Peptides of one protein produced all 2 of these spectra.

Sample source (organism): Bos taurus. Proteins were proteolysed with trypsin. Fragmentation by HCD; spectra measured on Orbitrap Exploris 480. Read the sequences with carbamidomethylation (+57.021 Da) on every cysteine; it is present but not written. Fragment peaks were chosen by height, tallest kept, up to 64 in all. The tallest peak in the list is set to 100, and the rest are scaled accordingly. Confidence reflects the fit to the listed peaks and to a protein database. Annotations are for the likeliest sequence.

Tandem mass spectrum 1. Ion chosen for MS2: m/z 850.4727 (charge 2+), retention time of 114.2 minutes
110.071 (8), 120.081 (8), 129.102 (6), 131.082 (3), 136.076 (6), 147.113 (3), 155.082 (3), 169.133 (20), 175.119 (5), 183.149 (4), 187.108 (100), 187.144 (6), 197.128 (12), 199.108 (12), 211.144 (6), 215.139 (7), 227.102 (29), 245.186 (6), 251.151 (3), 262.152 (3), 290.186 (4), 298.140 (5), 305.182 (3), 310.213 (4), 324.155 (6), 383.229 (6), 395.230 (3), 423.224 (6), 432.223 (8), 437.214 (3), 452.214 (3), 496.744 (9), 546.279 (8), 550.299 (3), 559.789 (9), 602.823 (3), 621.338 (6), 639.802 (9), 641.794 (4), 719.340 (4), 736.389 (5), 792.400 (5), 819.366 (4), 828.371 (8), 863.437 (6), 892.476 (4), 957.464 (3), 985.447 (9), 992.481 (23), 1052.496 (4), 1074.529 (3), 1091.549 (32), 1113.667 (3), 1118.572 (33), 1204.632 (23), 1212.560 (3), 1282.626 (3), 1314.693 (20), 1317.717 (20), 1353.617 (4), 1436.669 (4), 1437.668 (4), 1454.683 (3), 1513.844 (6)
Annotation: 187.108 = y2 +PA, 383.229 = y4 +PV, 251.151 = b2 +HI, 437.214 = b4 +AD, 550.299 = b5 +L, 621.338 = b6 +A, 792.400 = b8 +GN, 863.437 = b9 +A, 432.223 = b9++, 992.481 = b10 +E, 496.744 = b10++, 1091.549 = b11 +V, 546.279 = b11++, 1204.632 = b12 +I, 602.823 = b12++, 1317.717 = b13 +L, 1513.844 = b15 +PV, 1074.529 = b11-NH3, 169.133 = int(PV-CO), 183.149 = int(LP-CO), 197.128 = int(PV), 211.144 = int(LP), 310.213 = int(LPV), 110.071 = imm(H)
Possible sequences:
  HIADLAGNAEVILPVPA [0.99]

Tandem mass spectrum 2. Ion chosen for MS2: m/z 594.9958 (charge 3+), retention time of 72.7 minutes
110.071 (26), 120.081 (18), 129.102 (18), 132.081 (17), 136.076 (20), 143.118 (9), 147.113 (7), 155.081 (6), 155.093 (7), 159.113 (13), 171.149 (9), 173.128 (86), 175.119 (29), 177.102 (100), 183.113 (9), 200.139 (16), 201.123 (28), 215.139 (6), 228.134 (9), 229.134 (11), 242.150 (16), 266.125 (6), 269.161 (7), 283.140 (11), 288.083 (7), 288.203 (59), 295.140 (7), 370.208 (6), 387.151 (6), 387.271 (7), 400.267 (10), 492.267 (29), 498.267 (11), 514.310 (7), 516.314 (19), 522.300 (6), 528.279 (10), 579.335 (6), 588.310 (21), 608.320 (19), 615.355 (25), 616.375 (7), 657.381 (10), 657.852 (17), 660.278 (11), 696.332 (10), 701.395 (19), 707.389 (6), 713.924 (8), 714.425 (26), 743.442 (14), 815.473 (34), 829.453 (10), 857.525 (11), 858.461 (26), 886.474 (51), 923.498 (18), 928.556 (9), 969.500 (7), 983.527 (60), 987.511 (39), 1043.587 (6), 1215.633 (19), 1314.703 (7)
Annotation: 175.119 = y1 +R, 400.267 = y3 +PK, 514.310 = y4 +N, 615.355 = y5 +T, 714.425 = y6 +V, 815.473 = y7 +T, 928.556 = y8 +L, 1043.587 = y9 +D, 522.300 = y9++, 1215.633 = y11 +GD, 608.320 = y11++, 1314.703 = y12 +V, 657.852 = y12++, 707.389 = y13++ +V, 242.150 = b3 +AGI, 370.208 = b4 +Q, 288.083 = int(GDD), 387.151 = int(VGDD)
Possible sequences:
  AGIQVVGDDLTVTNPKR [0.99]

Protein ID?
Alpha-enolase (ENO1, Q9XSJ4).

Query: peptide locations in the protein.
HIADLAGNAEVILPVPA (133-149), AGIQVVGDDLTVTNPKR (311-327).

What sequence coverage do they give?
34 of 434 residues, which is 8%.